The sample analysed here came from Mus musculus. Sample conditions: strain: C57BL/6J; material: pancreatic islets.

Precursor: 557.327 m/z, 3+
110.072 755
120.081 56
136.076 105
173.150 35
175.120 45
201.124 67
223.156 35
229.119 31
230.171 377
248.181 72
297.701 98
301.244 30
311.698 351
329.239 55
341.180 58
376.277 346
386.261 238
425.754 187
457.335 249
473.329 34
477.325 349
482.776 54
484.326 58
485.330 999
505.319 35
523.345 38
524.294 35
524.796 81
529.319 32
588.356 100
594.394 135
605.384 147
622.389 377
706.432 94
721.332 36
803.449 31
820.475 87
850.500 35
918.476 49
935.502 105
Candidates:
  [+229.1629]-VGVHIN[+0.9840]NTQTK[+229.1629] | 99%
Mods: a TMT 6/10/11-plex tag on the N-terminus, deamidation on N6 and a TMT 6/10/11-plex tag on K11
Protein match: Contactin-associated protein-like 2 (Cntnap2, Q9CPW0)
Measured neutral mass: 1668.959 Da
Residues the ladder does not order: none
Annotated peaks:
ion	m/z
immonium H	110.07
int(IN[+0.9840]-CO)	201.12
int(IN[+0.9840])	229.12
whole tag	230.17
a1	301.24
b4++	311.70
b1	329.24
y1	376.28
b2	386.26
b6++	425.75
a3	457.34
y2	477.33
b7++	482.78
b3	485.33
b8-H2O++	524.29
y7++	524.80
y3-NH3	588.36
a4	594.39
y3	605.38
b4	622.39
y4	706.43
y5-NH3	803.45
y5	820.48
b6	850.50
y6-NH3	918.48
y6	935.50